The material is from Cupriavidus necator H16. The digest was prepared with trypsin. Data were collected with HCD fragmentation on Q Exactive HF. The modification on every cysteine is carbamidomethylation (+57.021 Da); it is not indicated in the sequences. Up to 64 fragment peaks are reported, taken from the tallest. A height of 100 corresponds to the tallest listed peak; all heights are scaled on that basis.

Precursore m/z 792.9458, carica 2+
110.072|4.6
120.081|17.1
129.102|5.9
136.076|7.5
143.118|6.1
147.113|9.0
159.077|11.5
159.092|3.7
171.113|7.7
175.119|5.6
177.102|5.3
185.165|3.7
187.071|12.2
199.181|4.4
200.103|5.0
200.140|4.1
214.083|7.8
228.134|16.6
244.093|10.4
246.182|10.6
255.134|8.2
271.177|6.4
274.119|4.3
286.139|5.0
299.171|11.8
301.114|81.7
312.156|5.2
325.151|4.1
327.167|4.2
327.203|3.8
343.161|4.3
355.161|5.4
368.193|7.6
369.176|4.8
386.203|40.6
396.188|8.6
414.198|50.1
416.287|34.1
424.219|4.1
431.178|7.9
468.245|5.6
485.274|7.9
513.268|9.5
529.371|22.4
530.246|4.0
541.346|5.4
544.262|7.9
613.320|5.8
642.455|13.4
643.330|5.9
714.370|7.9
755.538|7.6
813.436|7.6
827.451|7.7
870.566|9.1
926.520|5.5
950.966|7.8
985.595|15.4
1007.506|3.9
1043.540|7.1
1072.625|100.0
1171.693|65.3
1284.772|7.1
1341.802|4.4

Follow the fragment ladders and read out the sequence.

The neutral mass is 1583.877 Da for the 2+ precursor at m/z 792.9458.

y ladder as read from the C-terminus, with water plus a proton (19.018) as the base:
y1 147.113: +128.095 = K
y2 246.182: +99.069 = V
y4 416.287: +170.105 = maybe A + V, or G + L/I; order not shown
y5 529.371: +113.084 = L/I
y6 642.455: +113.084 = L/I
y7 755.538: +113.083 = L/I
y8 870.566: +115.028 = D
y9 985.595: +115.029 = D
y10 1072.625: +87.030 = S
y11 1171.693: +99.068 = V
y12 1284.772: +113.079 = L/I
y13 1341.802: +57.030 = G
Step from the final y ion to the whole peptide (MH+): 243.08 = maybe D + Q, or E + N, or G + W; order not shown

From a start of one proton (1.007), the b ions read from the N-terminal end:
b? 187.071: +186.064 = maybe W, or A + D, or E + G; order not shown
b? 244.093: +57.022 = G
b? 301.114: +57.021 = G
b? 414.198: +113.084 = L/I
b? 513.268: +99.070 = V

Putting the steps together: <gap 186.064>GGLVSDDLLL<gap 170.105>VK. This is not a full sequence. L = Leu or Ile.

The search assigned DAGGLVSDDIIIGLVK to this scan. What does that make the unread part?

186.064 Da is DA, whose residues add up to 186.064.
170.105 Da is GL, whose residues add up to 170.106.
Total: 1583.877 Da calculated, 1583.877 Da from the precursor.

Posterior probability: 99%
Interpreted peaks:
| m/z | ion |
|---|---|
| 1072.625 | y10 |
| 301.114 | b4 |
| 1171.693 | y11 |
| 414.198 | b5 |
| 386.203 | a5 |
| 416.287 | y4 |
| 529.371 | y5 |
| 228.134 | int. GGL |
| 985.595 | y9 |
| 642.455 | y6 |
| 187.071 | b2 |
| 299.171 | int. AGGL |
| 159.077 | a2 |
| 246.182 | y2 |
| 244.093 | b3 |
| 513.268 | b6 |
| 870.566 | y8 |
| 147.113 | y1 |
| 396.188 | b5-H2O |
| 485.274 | a6 |
| 431.178 | int. SDDI |
| 171.113 | int. GL |
| 755.538 | y7 |
| 1284.772 | y12 |
| 143.118 | int. GL-CO |
| 129.102 | y1-H2O |
| 1341.802 | y13 |
| 327.203 | int. GGLV |